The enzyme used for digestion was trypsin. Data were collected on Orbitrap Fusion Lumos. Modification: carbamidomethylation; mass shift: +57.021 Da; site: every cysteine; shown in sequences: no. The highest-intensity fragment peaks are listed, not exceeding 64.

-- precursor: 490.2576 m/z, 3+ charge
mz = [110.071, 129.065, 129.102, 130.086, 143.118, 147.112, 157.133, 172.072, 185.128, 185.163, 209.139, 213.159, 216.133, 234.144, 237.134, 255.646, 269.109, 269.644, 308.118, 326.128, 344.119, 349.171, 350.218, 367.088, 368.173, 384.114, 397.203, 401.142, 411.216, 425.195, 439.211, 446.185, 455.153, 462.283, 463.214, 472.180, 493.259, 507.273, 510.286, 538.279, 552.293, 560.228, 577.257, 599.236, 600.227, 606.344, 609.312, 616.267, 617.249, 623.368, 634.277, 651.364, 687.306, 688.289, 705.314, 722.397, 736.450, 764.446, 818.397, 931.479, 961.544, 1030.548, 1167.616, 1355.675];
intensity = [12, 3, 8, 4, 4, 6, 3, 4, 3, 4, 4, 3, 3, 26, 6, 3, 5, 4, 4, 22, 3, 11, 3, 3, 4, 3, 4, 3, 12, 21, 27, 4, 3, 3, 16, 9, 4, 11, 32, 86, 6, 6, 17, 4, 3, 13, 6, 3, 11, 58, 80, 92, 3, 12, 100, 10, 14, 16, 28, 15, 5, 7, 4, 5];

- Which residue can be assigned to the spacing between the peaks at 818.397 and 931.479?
  The observed gap, 113.082, agrees with the residue mass of leucine or isoleucine (L/I), 113.084.

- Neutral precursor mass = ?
  From (m/z − 1.00728) × 3 we get 1467.751 Da.

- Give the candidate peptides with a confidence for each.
  #1 LGMHVIIAGNNDSK - secure, 99%

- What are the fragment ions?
  110.07 [Imm-H], 129.07 [internal AG], 129.10 [y1-H2O], 130.09 [y1-NH3], 143.12 [a2], 147.11 [y1], 157.13 [internal IA-CO], 172.07 [internal GN], 185.13 [internal IA], 185.16 [internal VI-CO], 209.14 [internal HV-CO], 213.16 [internal VI], 216.13 [y2-H2O], 234.14 [y2], 237.13 [internal HV], 269.64 [b5++], 326.13 [internal GMH], 344.12 [internal NND], 349.17 [y3], 350.22 [internal HVI], 368.17 [internal MHV], 401.14 [internal GNND], 411.22 [a4], 425.20 [internal GMHV], 439.21 [b4], 446.19 [y4-NH3], 463.21 [y4], 510.29 [a5], 538.28 [b5], 560.23 [y5-NH3], 577.26 [y5], 609.31 [b12-H2O++], 616.27 [y6-H2O], 617.25 [y6-NH3], 623.37 [a6], 634.28 [y6], 651.36 [b6], 687.31 [y7-H2O], 688.29 [y7-NH3], 705.31 [y7], 736.45 [a7], 764.45 [b7], 818.40 [y8], 931.48 [y9], 1030.55 [y10], 1167.62 [y11], 1355.68 [y13]

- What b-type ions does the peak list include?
  b4, b5, b6 and b7.